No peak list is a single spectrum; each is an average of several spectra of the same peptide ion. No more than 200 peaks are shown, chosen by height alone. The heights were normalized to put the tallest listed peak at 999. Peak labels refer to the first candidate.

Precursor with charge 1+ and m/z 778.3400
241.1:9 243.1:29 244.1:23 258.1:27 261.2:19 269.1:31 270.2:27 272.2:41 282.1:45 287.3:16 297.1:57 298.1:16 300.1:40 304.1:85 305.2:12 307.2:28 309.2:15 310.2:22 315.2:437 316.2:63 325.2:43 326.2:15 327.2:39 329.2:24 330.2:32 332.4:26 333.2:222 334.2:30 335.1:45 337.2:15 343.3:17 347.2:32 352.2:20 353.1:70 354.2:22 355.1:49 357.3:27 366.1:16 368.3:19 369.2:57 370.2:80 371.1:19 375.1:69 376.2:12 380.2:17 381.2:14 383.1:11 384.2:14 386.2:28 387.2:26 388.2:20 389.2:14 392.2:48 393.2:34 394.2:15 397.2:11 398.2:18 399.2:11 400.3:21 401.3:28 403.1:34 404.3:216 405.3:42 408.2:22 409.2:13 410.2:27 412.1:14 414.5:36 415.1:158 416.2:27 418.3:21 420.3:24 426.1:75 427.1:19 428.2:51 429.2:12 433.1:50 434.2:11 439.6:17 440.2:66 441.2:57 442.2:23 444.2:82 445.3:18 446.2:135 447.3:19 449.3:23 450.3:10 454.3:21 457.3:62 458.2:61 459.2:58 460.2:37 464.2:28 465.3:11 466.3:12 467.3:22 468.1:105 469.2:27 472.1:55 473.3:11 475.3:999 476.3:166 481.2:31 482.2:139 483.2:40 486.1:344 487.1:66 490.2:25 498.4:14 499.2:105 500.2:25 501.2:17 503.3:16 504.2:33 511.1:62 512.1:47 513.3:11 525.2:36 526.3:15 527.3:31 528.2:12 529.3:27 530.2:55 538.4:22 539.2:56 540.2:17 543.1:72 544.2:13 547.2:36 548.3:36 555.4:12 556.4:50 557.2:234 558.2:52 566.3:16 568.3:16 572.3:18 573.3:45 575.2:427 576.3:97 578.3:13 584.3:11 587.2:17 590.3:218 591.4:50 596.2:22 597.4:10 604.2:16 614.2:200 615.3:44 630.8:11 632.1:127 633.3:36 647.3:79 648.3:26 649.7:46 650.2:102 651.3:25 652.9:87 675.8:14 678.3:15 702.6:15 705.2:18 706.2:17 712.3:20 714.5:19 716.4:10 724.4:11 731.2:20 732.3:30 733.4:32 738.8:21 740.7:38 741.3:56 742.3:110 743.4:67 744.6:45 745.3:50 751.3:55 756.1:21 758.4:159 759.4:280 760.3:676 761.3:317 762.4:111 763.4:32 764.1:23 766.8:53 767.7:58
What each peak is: y3 = 333.2, y4 = 404.3, y5 = 475.3, y6 = 590.3, b3 = 304.1, b5 = 446.2, b6 = 575.2, y3-H2O = 315.2, b6-H2O = 557.2, b7-H2O = 614.2, precursor-H2O = 760.3, y4 M+1 = 405.3, b5 M+1 = 447.3, y5 M+1 = 476.3, b6-H2O M+1 = 558.2, b6 M+1 = 576.3, y6 M+1 = 591.4, b7-H2O M+1 = 615.3
First choice: MGDAAEGK
Reliability: 99%
Formula: C30H51N9O13S
Monoisotopic mass: 777.3327 Da
Explained intensity: 38%
Bond coverage: 5 of 7
From protein: Pyruvate dehydrogenase E1 component (aceE, P0AFG8)
Residues: 397-404
Residues whose order the peaks leave open: M1-G2, G7-K8

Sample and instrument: The specimen is from Escherichia coli. Frag. method: CID. Low-resolution MS/MS; allow 0.5 m/z on fragment masses.